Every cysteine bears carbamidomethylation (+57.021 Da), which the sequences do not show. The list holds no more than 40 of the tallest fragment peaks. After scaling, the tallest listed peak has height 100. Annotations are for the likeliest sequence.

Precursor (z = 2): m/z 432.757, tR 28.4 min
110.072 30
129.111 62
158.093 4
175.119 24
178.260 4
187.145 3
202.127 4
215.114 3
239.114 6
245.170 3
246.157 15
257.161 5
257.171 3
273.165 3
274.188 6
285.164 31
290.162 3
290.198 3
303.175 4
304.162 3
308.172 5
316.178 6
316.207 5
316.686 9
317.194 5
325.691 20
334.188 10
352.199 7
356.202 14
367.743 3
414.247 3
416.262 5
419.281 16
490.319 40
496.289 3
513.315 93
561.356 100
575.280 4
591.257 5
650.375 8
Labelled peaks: {"110.072": "immonium H", "158.093": "y(1)-NH3", "175.119": "y(1)", "187.145": "a(2)", "239.114": "int. TH", "246.157": "y(2)", "257.161": "y(5)++", "317.194": "y(3)", "325.691": "y(6)++", "334.188": "b(3)-H2O", "352.199": "b(3)", "416.262": "y(4)", "496.289": "y(5)-NH3", "513.315": "y(5)", "650.375": "y(6)"}
ID: LTHPVAAR
Confidence: 0.99
Not ruled out: none
PTMs: none
Intensity explained: 41%
Cleavages seen: 6 of 7
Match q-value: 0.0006
Protein: Acyltransferase protein (RHE_PB00100, Q2K228)
Position in protein: 59-66
Species: Rhizobium etli
Neutral mass: 863.499 Da
Order taken from the database: L1-T2

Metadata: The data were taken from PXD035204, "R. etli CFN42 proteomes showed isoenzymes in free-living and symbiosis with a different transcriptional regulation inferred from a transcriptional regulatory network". Species sampled: Rhizobium etli CFN 42. Recorded for this sample: strain: CFN42; material: free-living cells; setting: free-living culture; time: 6 h growth; medium: minimal medium with ammonium chloride and succinate. enzyme=trypsin. Instrument: LTQ; fragmentation: HCD.